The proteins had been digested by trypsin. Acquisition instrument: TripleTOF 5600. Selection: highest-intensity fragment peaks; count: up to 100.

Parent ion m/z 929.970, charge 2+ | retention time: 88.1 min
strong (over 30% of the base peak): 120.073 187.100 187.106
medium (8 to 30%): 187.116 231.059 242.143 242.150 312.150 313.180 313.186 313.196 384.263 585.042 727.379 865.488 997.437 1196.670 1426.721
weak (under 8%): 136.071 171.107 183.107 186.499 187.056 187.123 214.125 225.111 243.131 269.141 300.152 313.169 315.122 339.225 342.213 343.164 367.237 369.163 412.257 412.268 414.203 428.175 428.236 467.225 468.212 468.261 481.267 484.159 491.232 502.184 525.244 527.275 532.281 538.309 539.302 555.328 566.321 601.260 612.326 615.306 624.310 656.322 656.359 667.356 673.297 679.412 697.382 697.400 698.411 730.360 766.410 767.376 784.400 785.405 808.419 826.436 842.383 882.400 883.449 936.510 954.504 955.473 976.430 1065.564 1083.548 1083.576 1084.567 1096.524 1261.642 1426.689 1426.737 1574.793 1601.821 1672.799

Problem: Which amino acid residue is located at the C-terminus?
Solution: Alanine (A)

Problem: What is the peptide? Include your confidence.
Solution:
1. VAAAVGDLEGAELDDFVPA 99%

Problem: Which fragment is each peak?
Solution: 187.106 is y2, 242.150 is b3, 313.186 is b4, 384.263 is a5, 343.164 is int(AVGD), 412.257 is b5, 697.382 is b8, 808.419 is b9-H2O, 826.436 is b9, 883.449 is b10, 954.504 is b11, 1083.548 is b12, 1426.689 is b15, 1672.799 is b17

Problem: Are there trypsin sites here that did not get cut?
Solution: None present.